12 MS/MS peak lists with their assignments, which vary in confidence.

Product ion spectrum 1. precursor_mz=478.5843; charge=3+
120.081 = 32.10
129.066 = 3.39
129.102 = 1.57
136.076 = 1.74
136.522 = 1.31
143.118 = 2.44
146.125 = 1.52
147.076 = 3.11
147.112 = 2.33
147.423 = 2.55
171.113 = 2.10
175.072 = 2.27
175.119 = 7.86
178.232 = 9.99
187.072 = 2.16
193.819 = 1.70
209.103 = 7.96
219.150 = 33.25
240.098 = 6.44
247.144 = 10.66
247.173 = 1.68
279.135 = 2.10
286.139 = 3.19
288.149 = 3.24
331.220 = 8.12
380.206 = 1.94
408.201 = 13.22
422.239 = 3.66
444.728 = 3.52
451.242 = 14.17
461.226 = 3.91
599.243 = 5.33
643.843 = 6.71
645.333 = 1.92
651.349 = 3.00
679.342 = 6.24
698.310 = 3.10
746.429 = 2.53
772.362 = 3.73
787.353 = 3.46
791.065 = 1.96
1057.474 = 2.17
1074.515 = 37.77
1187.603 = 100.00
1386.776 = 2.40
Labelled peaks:
- y1 +R, 175.119
- y2 +R, 331.220
- y4++ +ED, 288.149
- y7++ +VVD, 444.728
- y9 +GE, 1074.515
- y10 +I, 1187.603
- y11++ +V, 643.843
- b2 +FV, 247.144
- y6-NH3, 772.362
- a2, 219.150
- internal IG-CO, 143.118
- internal IG, 171.113
- internal GE, 187.072
- internal GEV, 286.139
- imm F, 120.081
Best candidate: FVIGEVVDEDRR, confident, 99%

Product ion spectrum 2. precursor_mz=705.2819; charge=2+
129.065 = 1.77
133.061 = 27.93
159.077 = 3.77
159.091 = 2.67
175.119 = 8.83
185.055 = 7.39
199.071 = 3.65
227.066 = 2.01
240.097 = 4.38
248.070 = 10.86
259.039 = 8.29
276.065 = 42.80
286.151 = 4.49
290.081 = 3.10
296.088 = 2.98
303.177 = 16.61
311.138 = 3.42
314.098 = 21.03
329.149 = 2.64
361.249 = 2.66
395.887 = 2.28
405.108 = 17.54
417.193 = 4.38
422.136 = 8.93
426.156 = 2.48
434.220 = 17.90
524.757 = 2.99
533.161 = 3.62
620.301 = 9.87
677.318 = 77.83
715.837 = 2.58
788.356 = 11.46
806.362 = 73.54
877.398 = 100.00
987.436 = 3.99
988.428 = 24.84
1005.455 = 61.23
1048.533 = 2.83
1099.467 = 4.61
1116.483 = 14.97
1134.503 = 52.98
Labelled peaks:
- y1 +R, 175.119
- y3 +GA, 303.177
- y4 +M, 434.220
- y5 +W, 620.301
- y6 +G, 677.318
- y7 +E, 806.362
- y8 +A, 877.398
- y9 +Q, 1005.455
- y10 +E, 1134.503
- b2 +DC(+57.02), 276.065
- b3 +E, 405.108
- b4 +Q, 533.161
- y3-NH3, 286.151
- y4-NH3, 417.193
- y7-H2O, 788.356
- y9-H2O, 987.436
- y9-NH3, 988.428
- y10-H2O, 1116.483
- a2, 248.070
- internal GA, 129.065
- internal C(+57.02)E, 290.081
- internal EQA-H2O, 311.138
- internal EQA, 329.149
- imm W, 159.091
Best candidate: DC(+57.02)EQAEGWMGAR, confident, 99%

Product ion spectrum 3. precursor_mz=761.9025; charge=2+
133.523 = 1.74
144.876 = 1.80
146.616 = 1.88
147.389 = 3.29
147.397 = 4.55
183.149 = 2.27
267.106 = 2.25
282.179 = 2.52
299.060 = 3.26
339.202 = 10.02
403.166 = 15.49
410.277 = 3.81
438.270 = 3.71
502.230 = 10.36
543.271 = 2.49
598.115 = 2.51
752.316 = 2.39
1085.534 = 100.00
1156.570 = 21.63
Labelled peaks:
- y10, 1085.534
- y10++, 543.271
- y11 +A, 1156.570
- b5, 438.270
- a5, 410.277
- internal PLA, 282.179
- internal GPLA, 339.202
Best candidate: VGPLAPNSALNNAER, possible, 60%

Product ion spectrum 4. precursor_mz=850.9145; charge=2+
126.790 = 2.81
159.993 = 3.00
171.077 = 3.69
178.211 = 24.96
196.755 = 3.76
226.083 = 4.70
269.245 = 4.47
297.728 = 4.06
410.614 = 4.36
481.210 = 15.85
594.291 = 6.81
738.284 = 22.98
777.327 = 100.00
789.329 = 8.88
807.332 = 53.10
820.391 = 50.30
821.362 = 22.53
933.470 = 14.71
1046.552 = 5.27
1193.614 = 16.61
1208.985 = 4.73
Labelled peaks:
- y4, 481.210
- y5 +I, 594.291
- y7 +PE, 820.391
- y8 +L, 933.470
- y9 +L, 1046.552
- y10 +F, 1193.614
- b2-H2O, 171.077
Best candidate: STSTMFLLPEISSC(+57.02)K, probable, 90%

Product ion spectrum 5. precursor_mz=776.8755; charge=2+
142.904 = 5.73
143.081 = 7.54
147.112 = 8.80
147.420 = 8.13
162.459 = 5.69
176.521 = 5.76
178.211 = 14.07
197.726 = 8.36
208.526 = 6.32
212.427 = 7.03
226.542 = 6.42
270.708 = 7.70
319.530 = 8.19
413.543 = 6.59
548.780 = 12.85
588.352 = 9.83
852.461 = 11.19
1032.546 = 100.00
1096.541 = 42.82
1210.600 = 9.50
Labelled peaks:
- y6, 588.352
- y8 +TY, 852.461
- y10 +PM(+15.99), 1096.541
- y10++, 548.780
- y11 +N, 1210.600
- b2 +AA, 143.081
- y10-CH4SO, 1032.546
Best candidate: AAEANPM(+15.99)TYGVSGLR, probable, 90%

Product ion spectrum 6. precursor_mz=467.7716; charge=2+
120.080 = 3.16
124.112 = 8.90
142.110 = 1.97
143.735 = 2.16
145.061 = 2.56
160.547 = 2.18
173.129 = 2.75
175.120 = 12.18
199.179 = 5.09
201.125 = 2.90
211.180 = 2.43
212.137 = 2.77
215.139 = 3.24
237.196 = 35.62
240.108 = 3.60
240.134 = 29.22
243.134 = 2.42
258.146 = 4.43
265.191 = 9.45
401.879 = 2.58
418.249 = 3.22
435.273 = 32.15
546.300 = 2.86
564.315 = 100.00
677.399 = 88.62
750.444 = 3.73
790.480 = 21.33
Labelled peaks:
- y1 +R, 175.120
- y3 +FL, 435.273
- y4 +E, 564.315
- y5 +L, 677.399
- y6 +L, 790.480
- b2 +GS, 145.061
- b3 +L, 258.146
- y3-NH3, 418.249
- y4-H2O, 546.300
- b3-H2O, 240.134
- internal SL-CO, 173.129
- internal SL, 201.125
- internal LE-CO, 215.139
- internal LE, 243.134
- imm F, 120.080
Best candidate: GSLLEFLR, confident, 99%

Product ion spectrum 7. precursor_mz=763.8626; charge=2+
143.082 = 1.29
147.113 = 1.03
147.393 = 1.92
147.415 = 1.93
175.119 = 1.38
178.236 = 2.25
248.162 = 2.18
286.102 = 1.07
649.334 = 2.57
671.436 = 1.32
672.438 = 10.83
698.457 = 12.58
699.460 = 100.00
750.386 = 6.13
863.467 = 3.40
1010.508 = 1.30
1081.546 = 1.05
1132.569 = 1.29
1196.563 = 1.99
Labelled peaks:
- y1 +K, 147.113
- y2 +T, 248.162
- y5 +C(+57.02)LQ, 649.334
- y6 +T, 750.386
- y7 +L, 863.467
- y8 +M(+15.99), 1010.508
- y9 +A, 1081.546
- y10 +D, 1196.563
- b2 +AA, 143.082
- y10-CH4SO, 1132.569
Best candidate: AASTDAM(+15.99)LTC(+57.02)LQTK, probable, 90%

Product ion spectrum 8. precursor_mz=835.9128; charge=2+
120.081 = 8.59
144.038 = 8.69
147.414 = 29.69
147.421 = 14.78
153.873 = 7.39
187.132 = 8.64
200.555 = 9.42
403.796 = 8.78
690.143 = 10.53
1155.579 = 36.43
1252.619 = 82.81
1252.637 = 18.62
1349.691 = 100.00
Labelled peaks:
- y10, 1155.579
- y11 +P, 1252.637
- y12 +P, 1349.691
- imm F, 120.081
Best candidate: FSSPPPNAAEFEIHK, possible, 60%

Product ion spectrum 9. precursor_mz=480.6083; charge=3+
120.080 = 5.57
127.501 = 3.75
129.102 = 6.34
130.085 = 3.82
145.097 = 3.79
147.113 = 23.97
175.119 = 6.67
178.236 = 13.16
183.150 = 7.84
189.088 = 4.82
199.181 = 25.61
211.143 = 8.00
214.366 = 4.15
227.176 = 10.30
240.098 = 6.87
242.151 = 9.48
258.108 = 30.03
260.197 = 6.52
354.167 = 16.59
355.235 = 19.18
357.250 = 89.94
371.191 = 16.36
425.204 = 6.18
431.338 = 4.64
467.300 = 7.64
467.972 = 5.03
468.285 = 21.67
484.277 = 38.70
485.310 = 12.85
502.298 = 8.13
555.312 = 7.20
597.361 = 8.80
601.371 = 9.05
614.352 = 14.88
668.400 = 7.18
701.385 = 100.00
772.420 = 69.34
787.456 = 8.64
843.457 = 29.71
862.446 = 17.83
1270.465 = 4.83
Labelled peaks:
- y1 +K, 147.113
- y2 +L, 260.197
- y3 +P, 357.250
- y4 +Q, 485.310
- y5 +E, 614.352
- y6 +S, 701.385
- y7 +A, 772.420
- y8 +A, 843.457
- b2 +LL, 227.176
- b3 +Q, 355.235
- b4 +E, 484.277
- b5 +L, 597.361
- b6 +A, 668.400
- y1-H2O, 129.102
- y1-NH3, 130.085
- y4-H2O, 467.300
- y4-NH3, 468.285
- a2, 199.181
- internal PL-CO, 183.150
- internal PL, 211.143
- internal QE-H2O, 240.098
- internal LQ, 242.151
- internal QE, 258.108
- internal LQE, 371.191
Best candidate: LLQELAASEQPLK, confident, 99%

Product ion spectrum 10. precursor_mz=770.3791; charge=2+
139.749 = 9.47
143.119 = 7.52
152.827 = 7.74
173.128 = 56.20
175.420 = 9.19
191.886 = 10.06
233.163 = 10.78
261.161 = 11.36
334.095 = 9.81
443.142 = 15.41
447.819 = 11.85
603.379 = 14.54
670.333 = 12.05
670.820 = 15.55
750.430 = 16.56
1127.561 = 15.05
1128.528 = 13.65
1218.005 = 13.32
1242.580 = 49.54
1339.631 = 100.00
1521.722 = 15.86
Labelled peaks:
- y6, 750.430
- y9 +DDF, 1127.561
- y10 +D, 1242.580
- y11 +P, 1339.631
- a2, 173.128
- internal PDDD, 443.142
Best candidate: TVPDDDFFALLMR, probable, 90%

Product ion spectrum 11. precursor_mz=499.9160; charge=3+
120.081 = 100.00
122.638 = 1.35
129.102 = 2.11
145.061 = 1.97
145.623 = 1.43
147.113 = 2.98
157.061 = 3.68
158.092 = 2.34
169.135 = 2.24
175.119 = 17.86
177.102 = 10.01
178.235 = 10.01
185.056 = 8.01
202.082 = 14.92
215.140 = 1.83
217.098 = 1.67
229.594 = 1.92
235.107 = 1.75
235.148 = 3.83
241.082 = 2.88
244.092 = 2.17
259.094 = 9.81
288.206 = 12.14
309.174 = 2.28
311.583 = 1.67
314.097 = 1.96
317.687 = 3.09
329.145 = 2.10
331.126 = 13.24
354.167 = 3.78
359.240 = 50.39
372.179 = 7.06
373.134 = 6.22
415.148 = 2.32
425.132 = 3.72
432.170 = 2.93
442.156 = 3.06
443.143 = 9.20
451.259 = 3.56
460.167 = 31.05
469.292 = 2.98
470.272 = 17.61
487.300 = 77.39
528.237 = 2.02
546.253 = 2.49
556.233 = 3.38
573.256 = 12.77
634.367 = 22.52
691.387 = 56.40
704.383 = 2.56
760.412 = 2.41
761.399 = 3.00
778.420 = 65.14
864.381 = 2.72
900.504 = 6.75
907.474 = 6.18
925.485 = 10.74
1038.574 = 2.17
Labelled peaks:
- y1 +R, 175.119
- y2 +L, 288.206
- y3 +A, 359.240
- y4 +Q, 487.300
- y5 +F, 634.367
- y5++, 317.687
- y6 +G, 691.387
- y7 +S, 778.420
- y8 +F, 925.485
- y9 +I, 1038.574
- b2 +SN, 202.082
- b3 +E, 331.126
- b4 +E, 460.167
- b5 +I, 573.256
- b8 +FSG, 864.381
- y1-NH3, 158.092
- y4-H2O, 469.292
- y4-NH3, 470.272
- y5-NH3++, 309.174
- y7-H2O, 760.412
- y7-NH3, 761.399
- y8-H2O, 907.474
- b2-NH3, 185.056
- b3-NH3, 314.097
- b4-H2O, 442.156
- b4-NH3, 443.143
- a4, 432.170
- internal SG, 145.061
- internal FS-H2O, 217.098
- internal FS, 235.107
- internal EE-H2O, 241.082
- internal NE, 244.092
- internal EE, 259.094
- internal EEI-H2O, 354.167
- internal EEI, 372.179
- internal NEE, 373.134
- imm F, 120.081
Best candidate: SNEEIFSGFQALR, confident, 99%

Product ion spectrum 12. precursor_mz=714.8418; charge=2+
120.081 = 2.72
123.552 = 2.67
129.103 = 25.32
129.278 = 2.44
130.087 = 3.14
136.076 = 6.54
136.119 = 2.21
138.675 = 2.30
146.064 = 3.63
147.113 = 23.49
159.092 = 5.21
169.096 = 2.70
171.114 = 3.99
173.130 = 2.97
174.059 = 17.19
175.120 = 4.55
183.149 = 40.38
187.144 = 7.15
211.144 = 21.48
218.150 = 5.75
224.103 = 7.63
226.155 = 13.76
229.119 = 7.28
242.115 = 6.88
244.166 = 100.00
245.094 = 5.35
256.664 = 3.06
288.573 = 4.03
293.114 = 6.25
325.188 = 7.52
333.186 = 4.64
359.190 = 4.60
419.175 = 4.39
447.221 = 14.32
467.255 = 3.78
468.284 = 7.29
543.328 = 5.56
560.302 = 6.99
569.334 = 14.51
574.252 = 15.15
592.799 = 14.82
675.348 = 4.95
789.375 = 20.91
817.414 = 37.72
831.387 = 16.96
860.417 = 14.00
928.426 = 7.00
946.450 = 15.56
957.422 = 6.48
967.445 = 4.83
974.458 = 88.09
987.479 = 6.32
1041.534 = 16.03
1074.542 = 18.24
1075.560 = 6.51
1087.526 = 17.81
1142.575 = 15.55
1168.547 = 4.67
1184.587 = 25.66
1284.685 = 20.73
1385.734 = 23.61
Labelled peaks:
- y1 +K, 147.113
- y2 +A, 218.150
- y4 +ND, 447.221
- y5 +I, 560.302
- y7 +ND, 789.375
- y8 +A, 860.417
- y9 +N, 974.458
- y10 +I, 1087.526
- y11 +P, 1184.587
- y11++, 592.799
- b1 +(+42.01)-M, 174.059
- b2 +A, 245.094
- y1-H2O, 129.103
- y1-NH3, 130.087
- y9-NH3, 957.422
- a1, 146.064
- internal PIN, 325.188
Best candidate: (+42.01)-MAPINANDINDAK, confident, 99%

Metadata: The study covers Spodoptera frugiperda and Trichoplusia ni. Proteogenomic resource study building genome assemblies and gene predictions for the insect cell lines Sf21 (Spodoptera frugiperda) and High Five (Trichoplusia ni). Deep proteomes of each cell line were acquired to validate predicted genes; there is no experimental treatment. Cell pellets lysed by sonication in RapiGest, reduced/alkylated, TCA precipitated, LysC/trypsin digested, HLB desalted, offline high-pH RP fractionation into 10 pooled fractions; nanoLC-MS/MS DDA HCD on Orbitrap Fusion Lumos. Protease used: trypsin. Multiply charged fragments may be listed at their singly charged m/z, since the data were charge-deconvoluted.